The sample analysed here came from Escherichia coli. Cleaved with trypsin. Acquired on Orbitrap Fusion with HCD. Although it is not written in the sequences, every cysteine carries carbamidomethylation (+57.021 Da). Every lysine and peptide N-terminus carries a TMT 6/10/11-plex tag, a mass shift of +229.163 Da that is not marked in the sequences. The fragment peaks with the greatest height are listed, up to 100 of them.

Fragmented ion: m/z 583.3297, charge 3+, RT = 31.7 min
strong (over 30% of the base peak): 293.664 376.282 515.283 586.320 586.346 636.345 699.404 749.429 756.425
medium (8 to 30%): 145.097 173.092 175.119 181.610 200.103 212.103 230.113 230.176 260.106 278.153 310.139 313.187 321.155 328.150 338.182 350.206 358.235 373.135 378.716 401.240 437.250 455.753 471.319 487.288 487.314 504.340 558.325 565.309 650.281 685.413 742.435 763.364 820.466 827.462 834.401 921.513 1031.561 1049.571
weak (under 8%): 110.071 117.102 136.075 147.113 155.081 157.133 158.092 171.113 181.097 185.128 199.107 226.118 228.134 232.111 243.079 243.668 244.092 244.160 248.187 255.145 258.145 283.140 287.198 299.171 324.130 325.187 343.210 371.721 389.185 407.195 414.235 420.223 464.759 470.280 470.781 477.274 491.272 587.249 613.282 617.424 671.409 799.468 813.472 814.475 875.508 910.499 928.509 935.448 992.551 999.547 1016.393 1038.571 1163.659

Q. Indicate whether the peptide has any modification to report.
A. None.

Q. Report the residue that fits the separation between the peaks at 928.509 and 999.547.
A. A gap of 71.038 fits alanine (A), residue mass 71.037.

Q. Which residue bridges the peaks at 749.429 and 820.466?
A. The residue matching the gap of 71.037 is alanine (A), residue mass 71.037.

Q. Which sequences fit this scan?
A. GNNALGATALAQVYR [0.99]

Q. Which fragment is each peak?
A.
175.119 → y1
338.182 → y2
437.250 → y3
565.309 → y4
636.345 → y5
749.429 → y6
820.466 → y7
921.513 → y8
992.551 → y9
1049.571 → y10
586.320 → b4
699.404 → b5
756.425 → b6
827.462 → b7
928.509 → b8
999.547 → b9
158.092 → y1-NH3
321.155 → y2-NH3
420.223 → y3-NH3
1031.561 → y10-H2O
910.499 → b8-H2O
145.097 → int AT-CO
155.081 → int AT-H2O
157.133 → int AL-CO
171.113 → int LG
173.092 → int AT
185.128 → int AL
200.103 → int AQ
212.103 → int GAT-H2O
228.134 → int QV
230.113 → int GAT
299.171 → int NAL
313.187 → int LAQ
136.075 → imm(Y)

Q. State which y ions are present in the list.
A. y1, y2, y3, y4, y5, y6, y7, y8, y9 and y10.

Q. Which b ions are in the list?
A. b4, b5, b6, b7, b8 and b9.